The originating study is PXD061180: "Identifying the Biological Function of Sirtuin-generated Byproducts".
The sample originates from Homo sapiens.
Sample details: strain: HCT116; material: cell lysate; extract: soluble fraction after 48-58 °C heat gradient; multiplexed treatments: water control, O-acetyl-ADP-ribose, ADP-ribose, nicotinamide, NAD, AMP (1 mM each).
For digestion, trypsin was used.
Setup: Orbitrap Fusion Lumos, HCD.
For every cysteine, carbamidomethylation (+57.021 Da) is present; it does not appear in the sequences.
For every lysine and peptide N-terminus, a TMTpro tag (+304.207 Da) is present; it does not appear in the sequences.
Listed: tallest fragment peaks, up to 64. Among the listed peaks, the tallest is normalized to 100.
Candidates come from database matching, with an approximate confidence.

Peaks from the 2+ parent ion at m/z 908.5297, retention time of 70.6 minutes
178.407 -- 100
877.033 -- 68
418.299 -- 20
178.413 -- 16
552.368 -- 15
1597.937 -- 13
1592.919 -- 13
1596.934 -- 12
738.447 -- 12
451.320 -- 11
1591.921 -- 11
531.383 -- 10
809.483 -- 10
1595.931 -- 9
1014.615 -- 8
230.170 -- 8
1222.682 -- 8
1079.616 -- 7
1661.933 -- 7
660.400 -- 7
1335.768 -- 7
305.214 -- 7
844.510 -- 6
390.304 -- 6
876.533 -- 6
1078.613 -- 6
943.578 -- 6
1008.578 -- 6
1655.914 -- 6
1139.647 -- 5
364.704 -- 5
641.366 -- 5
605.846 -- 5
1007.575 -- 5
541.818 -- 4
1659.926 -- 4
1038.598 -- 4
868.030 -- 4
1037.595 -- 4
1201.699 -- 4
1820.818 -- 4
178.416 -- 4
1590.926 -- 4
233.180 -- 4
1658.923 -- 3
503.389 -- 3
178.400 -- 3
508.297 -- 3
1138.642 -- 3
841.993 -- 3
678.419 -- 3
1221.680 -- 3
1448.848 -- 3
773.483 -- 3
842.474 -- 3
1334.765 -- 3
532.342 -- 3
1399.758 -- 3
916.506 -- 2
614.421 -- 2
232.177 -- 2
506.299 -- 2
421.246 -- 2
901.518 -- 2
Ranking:
  LLM[Oxidation]TEVAWTK (0.99)
Mods: oxidation on M3 | Formula: C71[13C]14H140N14[15N]4O22S | Theoretical neutral mass: 1815.0461 Da | Precursor error: -0.7 ppm | Bonds covered: 8 of 9 | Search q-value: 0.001 | Source protein: Insulin-degrading enzyme (IDE, P14735) | Residues: 688-697 | Order taken from the database: E5-V6
Explained peaks: 305.214: cleaved tag, 390.304: a(1), 418.299: b(1), 451.320: y(1), 503.389: a(2), 531.383: b(2), 552.368: y(2), 614.421: b(3)-CH4SO, 678.419: b(3), 738.447: y(3), 809.483: y(4), 844.510: b(5)-CH4SO, 876.533: precursor-CH4SO++, 943.578: b(6)-CH4SO, 1007.575: b(6), 1008.578: b(6) 13C, 1014.615: b(7)-CH4SO, 1037.595: y(6), 1038.598: y(6) 13C, 1078.613: b(7), 1079.616: b(7) 13C, 1138.642: y(7), 1221.680: y(8)-CH4SO, 1334.765: y(9)-CH4SO